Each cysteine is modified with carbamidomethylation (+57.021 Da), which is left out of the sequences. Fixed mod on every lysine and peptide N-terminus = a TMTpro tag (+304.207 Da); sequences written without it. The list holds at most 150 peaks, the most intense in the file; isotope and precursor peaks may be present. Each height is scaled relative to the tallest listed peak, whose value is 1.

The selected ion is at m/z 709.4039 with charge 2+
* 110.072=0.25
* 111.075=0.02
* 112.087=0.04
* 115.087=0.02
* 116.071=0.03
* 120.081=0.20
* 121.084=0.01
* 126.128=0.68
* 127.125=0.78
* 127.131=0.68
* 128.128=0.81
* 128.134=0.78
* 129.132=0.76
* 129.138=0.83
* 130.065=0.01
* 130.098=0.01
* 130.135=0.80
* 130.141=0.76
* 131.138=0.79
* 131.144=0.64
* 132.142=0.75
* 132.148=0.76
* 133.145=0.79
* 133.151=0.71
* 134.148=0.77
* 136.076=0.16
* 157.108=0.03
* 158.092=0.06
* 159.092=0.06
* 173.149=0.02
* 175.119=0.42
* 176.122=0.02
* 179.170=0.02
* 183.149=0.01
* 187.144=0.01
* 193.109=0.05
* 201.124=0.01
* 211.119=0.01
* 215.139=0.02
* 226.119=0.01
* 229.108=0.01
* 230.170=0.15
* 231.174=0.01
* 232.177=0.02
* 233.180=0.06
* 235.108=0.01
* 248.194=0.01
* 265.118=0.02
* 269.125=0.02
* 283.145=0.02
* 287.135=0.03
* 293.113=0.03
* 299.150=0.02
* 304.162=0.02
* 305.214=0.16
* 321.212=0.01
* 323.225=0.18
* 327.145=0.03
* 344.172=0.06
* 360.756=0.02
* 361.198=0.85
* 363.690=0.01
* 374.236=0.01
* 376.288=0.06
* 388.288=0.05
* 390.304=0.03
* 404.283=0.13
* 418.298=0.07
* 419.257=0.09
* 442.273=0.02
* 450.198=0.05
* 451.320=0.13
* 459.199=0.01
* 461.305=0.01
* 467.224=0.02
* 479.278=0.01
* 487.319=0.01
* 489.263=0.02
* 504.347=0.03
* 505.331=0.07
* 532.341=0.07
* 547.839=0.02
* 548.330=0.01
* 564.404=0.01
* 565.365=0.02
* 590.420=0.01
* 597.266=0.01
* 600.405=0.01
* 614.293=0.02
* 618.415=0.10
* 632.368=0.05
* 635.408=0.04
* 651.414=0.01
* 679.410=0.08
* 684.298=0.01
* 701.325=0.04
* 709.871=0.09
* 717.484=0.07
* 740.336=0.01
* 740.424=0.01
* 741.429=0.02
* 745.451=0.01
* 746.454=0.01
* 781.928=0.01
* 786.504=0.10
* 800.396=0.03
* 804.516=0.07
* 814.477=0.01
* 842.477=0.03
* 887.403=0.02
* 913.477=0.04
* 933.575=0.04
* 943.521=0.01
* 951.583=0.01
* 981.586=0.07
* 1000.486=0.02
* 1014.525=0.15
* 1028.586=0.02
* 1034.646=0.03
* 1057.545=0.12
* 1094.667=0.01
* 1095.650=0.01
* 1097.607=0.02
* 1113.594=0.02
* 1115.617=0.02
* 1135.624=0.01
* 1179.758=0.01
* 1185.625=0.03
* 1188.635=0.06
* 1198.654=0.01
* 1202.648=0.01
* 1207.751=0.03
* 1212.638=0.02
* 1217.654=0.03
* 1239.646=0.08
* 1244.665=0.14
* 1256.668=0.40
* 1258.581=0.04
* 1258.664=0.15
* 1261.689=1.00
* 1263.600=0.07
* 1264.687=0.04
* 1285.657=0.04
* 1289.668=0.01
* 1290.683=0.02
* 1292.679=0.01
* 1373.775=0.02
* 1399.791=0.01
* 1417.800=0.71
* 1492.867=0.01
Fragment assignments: y(1) at 175.119 | y(2) at 304.162 | y(3) at 467.224 | y(4) at 614.293 | y(5) at 701.325 | y(6) at 800.396 | y(7) at 913.477 | y(8) at 1014.525 | b(1) at 404.283 | b(2) at 505.331 | b(3) at 618.415 | b(4) at 717.484 | b(5) at 804.516 | b(6) at 951.583 | y(1)-H2O at 157.108 | y(1)-NH3 at 158.092 | y(2)-NH3 at 287.135 | y(3)-NH3 at 450.198 | y(4)-NH3 at 597.266 | y(5)-NH3 at 684.298 | b(2)-H2O at 487.319 | b(3)-H2O at 600.405 | b(5)-H2O at 786.504 | b(6)-H2O at 933.575 | a(1) at 376.288 | a(3) at 590.420 | p at 1417.800 | imm(R-NH3) at 112.087 | imm(F) at 120.081 | imm(Y) at 136.076 | intact tag at 305.214 | reporter at 126.128 | reporter at 127.125 | reporter at 127.131 | reporter at 128.128 | reporter at 128.134 | reporter at 129.132 | reporter at 129.138 | reporter at 130.135 | reporter at 130.141 | reporter at 131.138 | reporter at 131.144 | reporter at 132.142 | reporter at 132.148 | reporter at 133.145 | reporter at 133.151 | reporter at 134.148 | imm(F) isotope at 121.084 | y(1) isotope at 176.122
Call: VTLVSFYER
Match probability: 99%
Alternatives: n/a
Modifications: only the fixed ones | Chemical formula: C60[13C]7H105N13[15N]2O18 | Theoretical neutral mass: 1416.7938 Da | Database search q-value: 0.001 | Protein's organism: Python bivittatus

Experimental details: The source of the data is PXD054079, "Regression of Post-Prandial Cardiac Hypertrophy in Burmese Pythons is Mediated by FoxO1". Sample species: Python bivittatus. Sample conditions: material: heart ventricle tissue; mixed: pooled feeding timepoints (TMT multiplex). Digested with trypsin. Acquired on Q Exactive HF-X. Charge deconvolution was applied to those fragments whose charge was readable.